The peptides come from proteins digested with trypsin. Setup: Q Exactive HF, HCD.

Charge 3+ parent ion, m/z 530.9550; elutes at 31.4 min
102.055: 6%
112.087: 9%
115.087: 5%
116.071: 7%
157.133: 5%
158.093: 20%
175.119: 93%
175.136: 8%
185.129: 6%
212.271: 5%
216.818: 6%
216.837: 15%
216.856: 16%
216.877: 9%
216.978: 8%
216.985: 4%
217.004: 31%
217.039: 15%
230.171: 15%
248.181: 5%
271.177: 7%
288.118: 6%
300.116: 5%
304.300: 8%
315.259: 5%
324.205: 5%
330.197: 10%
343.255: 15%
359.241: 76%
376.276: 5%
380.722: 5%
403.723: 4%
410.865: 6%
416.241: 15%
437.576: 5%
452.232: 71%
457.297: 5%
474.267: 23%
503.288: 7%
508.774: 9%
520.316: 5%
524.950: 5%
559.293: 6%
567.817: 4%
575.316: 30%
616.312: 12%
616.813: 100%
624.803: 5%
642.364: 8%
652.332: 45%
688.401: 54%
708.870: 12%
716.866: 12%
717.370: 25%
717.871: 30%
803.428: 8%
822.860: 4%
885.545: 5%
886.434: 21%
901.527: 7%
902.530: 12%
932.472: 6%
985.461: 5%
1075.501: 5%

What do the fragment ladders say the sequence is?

The precursor is at m/z 530.9550, its charge is 3+, and its neutral mass is 1589.843 Da.

y ladder from the C-terminus, baseline water + proton = 19.018:
y1 175.119: +156.101 = R
y3 359.241: +184.122 = a gap consistent with A + L/I
y4 474.267: +115.026 = D
y5 575.316: +101.049 = T
y6 688.401: +113.085 = L/I
y7 803.428: +115.027 = D
y8 932.472: +129.044 = E
Intact peptide (MH+) less the final y ion: 658.38 = a stretch that the mass alone does not identify

b ions: N-terminus first, starting mass one proton (1.007):
b1 343.255: +342.248 = L/I with the terminal +229.16
b2 503.288: +160.033 = C(+57.02)

b 503.288 plus y 932.472 differs from the neutral mass plus two protons by 156.10 = R

The steps fix (+229.16)-LC(+57.02)REDLTD[184.122]R, where a mass stands for residues that they leave open. L = Leu or Ile.

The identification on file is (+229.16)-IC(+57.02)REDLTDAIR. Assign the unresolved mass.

AI accounts for the 184.122 gap (calc. 184.121).
Calculated mass 1589.840 Da; observed 1589.843 Da.

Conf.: very strong
Matched peaks:
* 616.813 = b8^2
* 175.119 = y1
* 359.241 = y3
* 452.232 = b5^2
* 688.401 = y6
* 652.332 = b9^2
* 575.316 = y5
* 474.267 = y4
* 886.434 = b5-17
* 158.093 = y1-17
* 343.255 = b1
* 230.171 = whole tag
* 708.870 = b10^2
* 330.197 = b3^2
* 112.087 = R-17 immonium
* 508.774 = b6^2
* 803.428 = y7
* 642.364 = b3-17
* 503.288 = b2
* 271.177 = y2-17
* 102.055 = E immonium
* 288.118 = int(TDA)
* 185.129 = int(AI)
* 932.472 = y8
* 559.293 = b7^2
* 315.259 = a1
* 157.133 = int(AI-28)
* 624.803 = y10^2
* 524.950 = p-18^3